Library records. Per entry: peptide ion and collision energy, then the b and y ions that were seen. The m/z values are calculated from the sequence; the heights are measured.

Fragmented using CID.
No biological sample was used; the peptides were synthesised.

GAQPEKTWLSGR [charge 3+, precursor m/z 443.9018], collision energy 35
{129.0659, 2}(b2) {160.0899, 1}(y3^2) {175.1190, 1}(y1) {216.6319, 1}(y4^2) {232.1404, 1}(y2) {257.1244, 6}(b3)
{306.1610, 1}(b6^2) {309.6715, 1}(y5^2) {319.1725, 7}(y3) {354.1772, 1}(b4) {360.1954, 1}(y6^2) {424.2429, 1}(y7^2)
{432.2565, 15}(y4) {449.7245, 1}(b8^2) {483.2198, 1}(b5) {506.2665, 5}(b9^2) {537.2905, 100}(y9^2) {549.7825, 1}(b10^2)
{578.2933, 1}(b11^2) {601.3198, 6}(y10^2) {611.3148, 1}(b6) {618.3358, 1}(y5) {712.3624, 1}(b7) {719.3835, 1}(y6)
{847.4785, 1}(y7) {898.4418, 1}(b8)

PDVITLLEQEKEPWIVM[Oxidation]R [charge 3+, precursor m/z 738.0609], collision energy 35
{211.1150, 1}(y3^2) {213.0870, 6}(b2) {312.1554, 19}(b3) {322.1544, 1}(y2) {360.6967, 1}(y5^2) {409.2231, 25}(y6^2)
{421.2228, 6}(y3) {425.2395, 10}(b4) {473.7444, 1}(y7^2) {526.2871, 4}(b5) {534.3068, 8}(y4) {537.7919, 3}(y8^2)
{602.3132, 3}(y9^2) {639.3712, 8}(b6) {666.3425, 4}(y10^2) {698.3719, 13}(b12^2) {720.3862, 9}(y5) {730.8638, 4}(y11^2)
{752.4553, 5}(b7) {787.4058, 31}(y12^2) {817.4389, 39}(y6) {843.9478, 29}(y13^2) {881.4979, 4}(b8) {894.4717, 100}(y14^2)
{896.4800, 4}(b15^2) {946.4815, 11}(y7) {951.0137, 68}(y15^2) {1009.5565, 2}(b9) {1058.0614, 24}(y17^2) {1074.5764, 3}(y8)
{1138.5990, 4}(b10) {1203.6190, 1}(y9) {1266.6940, 3}(b11) {1331.6776, 1}(y10) {1395.7366, 11}(b12) {1460.7202, 1}(y11)
{1492.7893, 1}(b13) {1573.8043, 1}(y12) {1678.8687, 1}(b14) {1791.9528, 1}(b15)

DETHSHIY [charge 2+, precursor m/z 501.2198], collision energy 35
{182.0812, 14}(y1) {242.0953, 1}(b4^2) {245.0768, 8}(b2) {260.1317, 1}(y4^2) {295.1652, 21}(y2) {328.6612, 4}(y5^2)
{346.1245, 4}(b3) {354.1408, 21}(b6^2) {379.1850, 33}(y6^2) {410.6828, 100}(b7^2) {432.2242, 3}(y3) {443.7063, 9}(y7^2)
{483.1834, 16}(b4) {519.2562, 13}(y4) {570.2155, 3}(b5) {656.3151, 12}(y5) {707.2744, 73}(b6) {757.3628, 13}(y6)
{820.3584, 21}(b7) {886.4053, 1}(y7)

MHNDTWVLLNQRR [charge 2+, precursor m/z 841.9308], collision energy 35
{269.1067, 9}(b2) {331.2201, 1}(y2) {383.1496, 4}(b3) {393.1554, 1}(b6^2) {400.2485, 1}(y6^2) {449.7827, 1}(y7^2)
{459.2786, 1}(y3) {498.1765, 16}(b4) {499.2317, 4}(b8^2) {555.7737, 1}(b9^2) {573.3216, 2}(y4) {593.3462, 100}(y9^2)
{599.2242, 4}(b5) {650.8597, 7}(y10^2) {686.4056, 3}(y5) {707.8811, 10}(y11^2) {776.4106, 6}(y12^2) {785.3035, 8}(b6)
{799.4897, 5}(y6) {884.3719, 7}(b7) {898.5581, 3}(y7) {997.4560, 7}(b8) {1084.6375, 4}(y8) {1110.5400, 6}(b9)
{1185.6851, 17}(y9) {1224.5830, 2}(b10) {1300.7120, 1}(y10) {1352.6416, 1}(b11) {1414.7550, 1}(y11) {1508.7427, 9}(b12)

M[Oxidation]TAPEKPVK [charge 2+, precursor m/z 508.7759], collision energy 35
{147.1128, 1}(y1) {236.1681, 1}(y4^2) {246.1812, 1}(y2) {249.0903, 41}(b2) {300.6894, 2}(y5^2) {320.1275, 22}(b3)
{343.2340, 19}(y3) {384.7343, 14}(y7^2) {386.1889, 2}(b7^2) {435.2582, 4}(y8^2) {435.7231, 4}(b8^2) {471.3289, 40}(y4)
{546.2228, 7}(b5) {600.3715, 4}(y5) {674.3178, 5}(b6) {697.4243, 100}(y6) {768.4614, 42}(y7) {771.3705, 6}(b7)
{869.5091, 10}(y8) {870.4390, 11}(b8)

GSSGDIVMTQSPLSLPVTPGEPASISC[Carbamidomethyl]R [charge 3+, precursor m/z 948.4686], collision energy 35
{289.1143, 1}(b4) {335.1496, 2}(y2) {347.1711, 1}(y6^2) {395.6974, 7}(y7^2) {404.1412, 2}(b5) {422.1816, 10}(y3)
{460.2187, 2}(y8^2) {517.2253, 9}(b6) {535.2657, 4}(y4) {537.2559, 54}(y10^2) {587.7797, 93}(y11^2) {616.2937, 20}(b7)
{622.2977, 11}(y5) {637.3139, 5}(y12^2) {685.8403, 100}(y13^2) {693.3348, 6}(y6) {742.3823, 16}(y14^2) {747.3342, 29}(b8)
{785.8983, 17}(y15^2) {790.3876, 90}(y7) {842.4404, 10}(y16^2) {848.3818, 21}(b9) {890.9667, 40}(y17^2) {919.4302, 14}(y8)
{934.4827, 89}(y18^2) {976.4404, 39}(b10) {976.4517, 39}(y9) {998.5120, 24}(y19^2) {1049.0359, 77}(y20^2) {1063.4724, 16}(b11)
{1073.5044, 85}(y10) {1114.5562, 51}(y21^2) {1160.5253, 8}(b12) {1164.0903, 15}(y22^2) {1174.5521, 41}(y11) {1220.6323, 8}(y23^2)
{1273.6093, 14}(b13) {1273.6205, 14}(y12) {1306.6566, 9}(y25^2) {1360.6414, 10}(b14) {1370.6732, 33}(y13) {1393.6886, 2}(y27^2)
{1473.7253, 67}(b15) {1483.7573, 1}(y14) {1570.7781, 1}(b16) {1570.7894, 1}(y15) {1669.8466, 22}(b17) {1770.8943, 15}(b18)

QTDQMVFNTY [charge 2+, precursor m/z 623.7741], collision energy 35
{182.0812, 9}(y1) {230.1135, 2}(b2) {283.1288, 11}(y2) {345.1405, 2}(b3) {397.1718, 21}(y3) {473.1991, 4}(b4)
{544.2402, 71}(y4) {604.2396, 12}(b5) {643.3086, 8}(y5) {703.3079, 100}(b6) {774.3491, 2}(y6) {850.3763, 17}(b7)
{902.4077, 2}(y7) {964.4193, 6}(b8) {1065.4669, 16}(b9) {1118.4823, 1}(y9)

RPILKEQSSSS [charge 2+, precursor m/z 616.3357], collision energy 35
{193.0819, 2}(y2) {254.1611, 13}(b2) {280.1139, 1}(y3) {367.1460, 31}(y4) {367.2452, 31}(b3) {369.2371, 2}(b6^2)
{433.2167, 9}(y8^2) {433.2664, 9}(b7^2) {476.7823, 28}(b8^2) {480.3293, 59}(b4) {489.7588, 2}(y9^2) {495.2045, 8}(y5)
{520.2984, 24}(b9^2) {538.2852, 1}(y10^2) {563.8144, 27}(b10^2) {608.4243, 100}(b5) {624.2471, 1}(y6) {737.4669, 29}(b6)
{752.3421, 13}(y7) {865.4261, 34}(y8) {865.5254, 34}(b7) {952.5574, 5}(b8) {978.5102, 4}(y9) {1039.5895, 5}(b9)
{1075.5630, 16}(y10)